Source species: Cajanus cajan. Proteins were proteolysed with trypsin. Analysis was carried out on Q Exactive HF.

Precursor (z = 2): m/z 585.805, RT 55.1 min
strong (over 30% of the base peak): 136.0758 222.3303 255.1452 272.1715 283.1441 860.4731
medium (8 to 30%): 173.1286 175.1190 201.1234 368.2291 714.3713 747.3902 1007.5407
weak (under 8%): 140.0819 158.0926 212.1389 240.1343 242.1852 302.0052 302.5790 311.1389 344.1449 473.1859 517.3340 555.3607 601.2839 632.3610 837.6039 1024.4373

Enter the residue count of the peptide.
Length: 9 residues.

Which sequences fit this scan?
YFLDDEKLK - very strong

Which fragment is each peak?
y4 = 517.3340, y5 = 632.3610, y6 = 747.3902, y7 = 860.4731, y8 = 1007.5407, b2 = 311.1389, y2-H2O = 242.1852, a2 = 283.1441, int LDD = 344.1449, int LDDE = 473.1859, immonium Y = 136.0758